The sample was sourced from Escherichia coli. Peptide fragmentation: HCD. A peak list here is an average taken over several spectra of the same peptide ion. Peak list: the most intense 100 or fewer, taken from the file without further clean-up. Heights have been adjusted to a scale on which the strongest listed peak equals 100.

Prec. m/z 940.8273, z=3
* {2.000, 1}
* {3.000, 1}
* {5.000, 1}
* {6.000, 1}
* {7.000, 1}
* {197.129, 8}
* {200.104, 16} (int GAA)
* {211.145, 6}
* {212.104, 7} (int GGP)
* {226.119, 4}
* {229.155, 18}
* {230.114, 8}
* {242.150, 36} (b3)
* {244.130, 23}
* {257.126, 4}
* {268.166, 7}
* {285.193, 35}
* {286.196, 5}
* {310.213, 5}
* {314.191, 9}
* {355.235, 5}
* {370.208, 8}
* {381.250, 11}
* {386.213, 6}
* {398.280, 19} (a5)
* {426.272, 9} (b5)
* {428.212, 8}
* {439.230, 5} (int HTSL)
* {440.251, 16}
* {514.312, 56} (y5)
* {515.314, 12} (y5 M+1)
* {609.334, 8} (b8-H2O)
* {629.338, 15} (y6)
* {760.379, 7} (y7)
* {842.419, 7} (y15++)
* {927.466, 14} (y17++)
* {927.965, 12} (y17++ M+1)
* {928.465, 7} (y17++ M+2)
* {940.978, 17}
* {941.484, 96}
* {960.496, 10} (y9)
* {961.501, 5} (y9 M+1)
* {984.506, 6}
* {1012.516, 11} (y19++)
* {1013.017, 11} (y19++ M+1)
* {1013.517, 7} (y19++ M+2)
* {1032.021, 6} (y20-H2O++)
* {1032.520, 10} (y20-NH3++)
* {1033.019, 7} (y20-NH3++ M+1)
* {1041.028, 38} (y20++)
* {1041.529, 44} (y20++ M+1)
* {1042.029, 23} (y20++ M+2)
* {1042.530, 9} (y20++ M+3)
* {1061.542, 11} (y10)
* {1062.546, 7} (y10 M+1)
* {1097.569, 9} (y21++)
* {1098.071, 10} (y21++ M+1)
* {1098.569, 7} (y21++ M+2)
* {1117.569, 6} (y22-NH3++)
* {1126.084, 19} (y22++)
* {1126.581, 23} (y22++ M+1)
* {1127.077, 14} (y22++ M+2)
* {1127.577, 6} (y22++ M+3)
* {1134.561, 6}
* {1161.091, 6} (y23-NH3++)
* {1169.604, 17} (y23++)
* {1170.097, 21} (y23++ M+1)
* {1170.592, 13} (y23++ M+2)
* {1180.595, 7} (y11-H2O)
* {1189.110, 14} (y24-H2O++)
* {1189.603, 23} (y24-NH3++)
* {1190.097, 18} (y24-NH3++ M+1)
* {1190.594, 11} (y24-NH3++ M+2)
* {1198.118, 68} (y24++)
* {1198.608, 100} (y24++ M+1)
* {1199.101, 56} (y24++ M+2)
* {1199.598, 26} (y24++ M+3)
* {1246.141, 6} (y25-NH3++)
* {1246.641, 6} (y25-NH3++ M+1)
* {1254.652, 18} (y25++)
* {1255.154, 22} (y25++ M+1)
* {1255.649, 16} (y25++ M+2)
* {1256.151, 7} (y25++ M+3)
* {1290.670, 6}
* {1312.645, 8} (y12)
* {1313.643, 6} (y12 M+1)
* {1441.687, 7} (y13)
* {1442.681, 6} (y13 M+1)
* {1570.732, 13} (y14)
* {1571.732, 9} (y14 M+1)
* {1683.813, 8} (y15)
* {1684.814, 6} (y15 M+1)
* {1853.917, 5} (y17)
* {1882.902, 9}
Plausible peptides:
1. IGAAIGSGIGGLGLIEENHTSLMN[Deamidated]GGPRK, probability 99%
Calculated monoisotopic mass: 2819.4600 Da
Matched intensity: 76%
Backbone bonds with an ion: 18 of 28